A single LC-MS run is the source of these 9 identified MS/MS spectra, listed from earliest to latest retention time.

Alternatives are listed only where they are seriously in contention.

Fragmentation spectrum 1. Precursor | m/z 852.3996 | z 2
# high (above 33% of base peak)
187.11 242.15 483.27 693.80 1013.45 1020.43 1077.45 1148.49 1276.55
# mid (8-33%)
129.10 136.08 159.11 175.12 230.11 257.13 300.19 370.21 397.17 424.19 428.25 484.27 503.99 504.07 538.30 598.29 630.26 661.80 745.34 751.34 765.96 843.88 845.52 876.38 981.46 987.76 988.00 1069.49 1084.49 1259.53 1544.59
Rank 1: SVLQQAGGSMM(+15.99)DGPGPR
Est. probability: 95%
Other possibilities: none
Protein match: Serine/arginine repetitive matrix protein 2 (SRRM2, Q9UQ35); Residues: 2147-2163; Measured neutral mass: 1702.785 Da
Interpreted peaks:
- y11+, 1077.45
- y12+, 1148.49
- internal LQ, 242.15
- y5+, 483.27
- y13+, 1276.55
- b2+, 187.11
- y11-CH4SO+, 1013.45
- y10+, 1020.43
- y14-H2O++, 693.80
- a2+, 159.11
- internal LQQ, 370.21
- y12-CH4SO+, 1084.49
- y8+, 876.38
- y7+, 745.34
- b3+, 300.19
- y13-NH3+, 1259.53
- b4+, 428.25
- internal QQ, 257.13
- y13-NH3++, 630.26
- b5-H2O+, 538.30
- prec-NH3++, 843.88
- y1+, 175.12

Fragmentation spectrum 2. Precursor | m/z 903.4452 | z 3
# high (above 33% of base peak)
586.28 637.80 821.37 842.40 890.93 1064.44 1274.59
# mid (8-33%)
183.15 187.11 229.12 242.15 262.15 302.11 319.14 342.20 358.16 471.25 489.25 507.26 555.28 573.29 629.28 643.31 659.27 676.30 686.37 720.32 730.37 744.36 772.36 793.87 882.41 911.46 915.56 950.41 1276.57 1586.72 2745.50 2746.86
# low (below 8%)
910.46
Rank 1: SVIQSNTPTPPPSQPLNETAEEESR
Est. probability: 90%
Other possibilities: none
Protein match: Echinoderm microtubule-associated protein-like 4 (EML4, Q9HC35); Residues: 891-915; Measured neutral mass: 2707.314 Da
Interpreted peaks:
- y16++, 890.93
- y11+, 1274.59
- y11++, 637.80
- y9+, 1064.44
- y7+, 821.37
- y15++, 842.40
- internal PPPSQ, 507.26
- y16-NH3++, 882.41
- internal IQ, 242.15
- b2+, 187.11
- y6+, 720.32
- y11-NH3++, 629.28
- b7+, 730.37
- y14++, 793.87
- b9-NH3+, 911.46
- internal PLNET, 555.28
- y8+, 950.41
- y2+, 262.15
- y14+, 1586.72
- b9-H2O+, 910.46

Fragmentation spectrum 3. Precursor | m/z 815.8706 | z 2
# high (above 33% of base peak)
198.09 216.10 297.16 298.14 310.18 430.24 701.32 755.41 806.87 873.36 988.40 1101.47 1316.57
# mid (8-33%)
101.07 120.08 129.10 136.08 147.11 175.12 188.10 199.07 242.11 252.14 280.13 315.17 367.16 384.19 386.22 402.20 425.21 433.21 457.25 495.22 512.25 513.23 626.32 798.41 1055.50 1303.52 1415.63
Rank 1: QSVSQIDGDFEDYK
Est. probability: 99%
Other possibilities: none
Protein match: ATP-binding cassette sub-family F member 1 (ABCF1, Q8NE71); Residues: 815-828; Measured neutral mass: 1629.727 Da
Interpreted peaks:
- y8+, 988.40
- y9+, 1101.47
- b2+, 216.10
- y11+, 1316.57
- prec-H2O++, 806.87
- y7+, 873.36
- y2+, 310.18
- b3-H2O+, 297.16
- b2-H2O+, 198.09
- y5+, 701.32
- b3-NH3+, 298.14
- y1+, 147.11
- imm. Y, 136.08
- a1+, 101.07
- b3+, 315.17
- y3+, 425.21
- imm. F, 120.08
- y1-H2O+, 129.10
- b4-H2O+, 384.19
- b6-NH3+, 626.32
- b5-H2O+, 512.25
- y12+, 1415.63
- b5-NH3+, 513.23
- a2+, 188.10
- b2-NH3+, 199.07
- b4+, 402.20

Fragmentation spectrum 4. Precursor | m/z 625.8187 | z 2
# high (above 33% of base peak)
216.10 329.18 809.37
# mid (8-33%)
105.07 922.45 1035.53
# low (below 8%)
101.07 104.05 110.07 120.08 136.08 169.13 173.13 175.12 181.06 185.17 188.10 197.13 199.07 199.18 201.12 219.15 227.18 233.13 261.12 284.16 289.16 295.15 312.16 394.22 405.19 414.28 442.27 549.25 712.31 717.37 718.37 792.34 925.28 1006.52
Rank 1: SQLLPYMENR
Est. probability: 99%
Other possibilities: none
Protein match: Dehydrogenase/reductase SDR family member 2, mitochondrial (DHRS2, Q13268); Residues: 154-163; Measured neutral mass: 1249.623 Da
Interpreted peaks:
- y6+, 809.37
- b2+, 216.10
- b3+, 329.18
- y7+, 922.45
- y8+, 1035.53
- y6++, 405.19
- y2+, 289.16
- b2-NH3+, 199.07
- internal LL-CO, 199.18
- imm. Y, 136.08
- y5+, 712.31
- y1+, 175.12
- b3-NH3+, 312.16
- y6-NH3+, 792.34
- y4+, 549.25
- internal PY, 261.12
- imm. M, 104.05
- imm. Q, 101.07
- b4+, 442.27
- a2+, 188.10
- internal LL, 227.18
- internal PY-CO, 233.13
- a4+, 414.28

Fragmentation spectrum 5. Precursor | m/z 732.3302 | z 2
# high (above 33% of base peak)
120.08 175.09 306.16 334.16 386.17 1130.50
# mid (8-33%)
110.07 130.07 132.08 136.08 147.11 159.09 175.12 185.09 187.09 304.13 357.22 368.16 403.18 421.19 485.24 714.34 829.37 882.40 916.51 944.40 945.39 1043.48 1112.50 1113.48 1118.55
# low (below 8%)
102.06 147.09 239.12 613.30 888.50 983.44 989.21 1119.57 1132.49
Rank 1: FWSVDDTQVHTE
Est. probability: 99%
Other possibilities: none
Protein match: 4-hydroxyphenylpyruvate dioxygenase (HPD, P32754); Residues: 209-220; Measured neutral mass: 1462.646 Da
Interpreted peaks:
- a2+, 306.16
- imm. F, 120.08
- y10+, 1130.50
- b2+, 334.16
- y3+, 386.17
- y8+, 944.40
- imm. W, 159.09
- y10-H2O+, 1112.50
- y9+, 1043.48
- b3-H2O+, 403.18
- y3-H2O+, 368.16
- imm. H, 110.07
- y4+, 485.24
- y10-NH3+, 1113.48
- y7+, 829.37
- y6+, 714.34
- b3+, 421.19
- imm. E, 102.06
- internal HT, 239.12
- y5+, 613.30

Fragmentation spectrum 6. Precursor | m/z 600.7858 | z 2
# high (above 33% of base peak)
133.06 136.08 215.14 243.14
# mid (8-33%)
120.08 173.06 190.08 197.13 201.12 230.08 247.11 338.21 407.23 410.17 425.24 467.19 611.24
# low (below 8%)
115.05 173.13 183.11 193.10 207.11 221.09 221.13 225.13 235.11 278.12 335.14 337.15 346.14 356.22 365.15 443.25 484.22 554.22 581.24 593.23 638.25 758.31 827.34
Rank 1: EIISFGSGYGGN
Est. probability: 99%
Other possibilities: none
Measured neutral mass: 1199.557 Da
Interpreted peaks:
- y1+, 133.06
- a2+, 215.14
- b2+, 243.14
- imm. Y, 136.08
- y2-NH3+, 173.06
- y3+, 247.11
- y2+, 190.08
- imm. F, 120.08
- b4-H2O+, 425.24
- y4+, 410.17
- y5+, 467.19
- y7+, 611.24
- internal IS, 201.12
- y3-NH3+, 230.08
- b3-H2O+, 338.21
- b2-H2O+, 225.13
- internal GY, 221.09
- internal IS-H2O, 183.11
- internal GY-CO, 193.10
- internal GYG, 278.12
- y1-H2O+, 115.05
- internal IS-CO, 173.13
- y7-H2O+, 593.23
- y9-H2O+, 827.34
- b3+, 356.22
- internal GSGY, 365.15
- internal SF, 235.11
- y8+, 758.31
- internal GYGG, 335.14
- b4+, 443.25
- internal SF-CO, 207.11
- y6+, 554.22

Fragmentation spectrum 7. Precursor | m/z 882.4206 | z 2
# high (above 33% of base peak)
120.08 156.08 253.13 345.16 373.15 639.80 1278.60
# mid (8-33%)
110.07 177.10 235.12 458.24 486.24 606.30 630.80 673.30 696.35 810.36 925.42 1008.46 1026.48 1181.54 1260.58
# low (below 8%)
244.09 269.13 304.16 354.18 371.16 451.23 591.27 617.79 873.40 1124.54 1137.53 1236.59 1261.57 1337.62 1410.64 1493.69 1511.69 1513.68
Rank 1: (-17.03)-QGGFLPGGGSLHSTMTPH
Est. probability: 99%
Other possibilities: none
Protein match: Homogentisate 1,2-dioxygenase (HGD, Q93099); Residues: 354-371; Measured neutral mass: 1762.827 Da
Interpreted peaks:
- y13++, 639.80
- a4+, 345.16
- y13+, 1278.60
- b4+, 373.15
- y2+, 253.13
- imm. F, 120.08
- y1+, 156.08
- y2-H2O+, 235.12
- y13-H2O++, 630.80
- imm. H, 110.07
- a5+, 458.24
- b5+, 486.24
- y7+, 810.36
- y6+, 673.30
- y14++, 696.35
- y12+, 1181.54
- y13-H2O+, 1260.58
- y3+, 354.18
- y11+, 1124.54
- b16-H2O+, 1493.69
- b16+, 1511.69
- internal PGGG, 269.13
- y12++, 591.27
- prec-H2O++, 873.40
- b15+, 1410.64

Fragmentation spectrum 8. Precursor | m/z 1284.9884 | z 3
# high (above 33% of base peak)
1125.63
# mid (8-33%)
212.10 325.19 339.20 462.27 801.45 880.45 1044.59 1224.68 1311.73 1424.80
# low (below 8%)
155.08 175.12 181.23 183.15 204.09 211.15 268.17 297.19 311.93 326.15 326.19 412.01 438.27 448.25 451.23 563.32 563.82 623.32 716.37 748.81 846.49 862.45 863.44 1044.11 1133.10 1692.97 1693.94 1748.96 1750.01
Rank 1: VSAPNNPTVSGMSDMDYPLQGPGLLSVPNLPEISSIR
Est. probability: 90%
Other possibilities: none
Protein match: Nuclear pore complex protein Nup155 (NUP155, O75694); Residues: 49-85; Measured neutral mass: 3851.943 Da
Interpreted peaks:
- y10+, 1125.63
- y7+, 801.45
- y12+, 1311.73
- b9+, 880.45
- internal PLQ, 339.20
- y11+, 1224.68
- y13+, 1424.80
- y4+, 462.27
- internal PNL, 325.19
- internal PN, 212.10
- y20++, 1044.11
- internal PNN, 326.15
- y16++, 846.49
- internal PL-CO, 183.15
- internal GP, 155.08
- y17+, 1748.96
- internal PGL, 268.17
- y1+, 175.12
- b9-H2O+, 862.45
- b9-NH3+, 863.44
- internal PNNPTV, 623.32
- y10++, 563.32
- internal PL, 211.15
- b5-H2O+, 451.23

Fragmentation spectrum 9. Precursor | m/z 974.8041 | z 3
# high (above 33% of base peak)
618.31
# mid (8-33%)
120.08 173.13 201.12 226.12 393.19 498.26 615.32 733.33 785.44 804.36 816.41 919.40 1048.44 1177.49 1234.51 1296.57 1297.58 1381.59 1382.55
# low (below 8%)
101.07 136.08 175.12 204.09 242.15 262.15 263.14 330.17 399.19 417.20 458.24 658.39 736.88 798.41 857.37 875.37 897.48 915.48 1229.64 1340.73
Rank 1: TVESVTQAVSNLALQFGEEDADPGAMSR
Est. probability: 99%
Other possibilities: none
Protein match: Proteasome subunit alpha type-5 (PSMA5, P28066); Residues: 108-135; Measured neutral mass: 2921.390 Da
Interpreted peaks:
- y6+, 618.31
- y12+, 1234.51
- b2+, 201.12
- y13+, 1381.59
- a2+, 173.13
- y10+, 1048.44
- y7+, 733.33
- imm. F, 120.08
- y9+, 919.40
- internal PGA, 226.12
- b5-H2O+, 498.26
- b8+, 816.41
- y8+, 804.36
- y3+, 393.19
- y11+, 1177.49
- y1+, 175.12
- b12+, 1229.64
- b4-H2O+, 399.19
- y2+, 262.15
- internal LQ, 242.15
- b9+, 915.48
- imm. Q, 101.07
- b3+, 330.17
- b8-H2O+, 798.41
- b9-H2O+, 897.48
- b4+, 417.20

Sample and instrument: Sample: Homo sapiens. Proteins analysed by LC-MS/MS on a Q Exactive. The sample: method: Q Exactive, LC-MS/MS. Frag. method: HCD.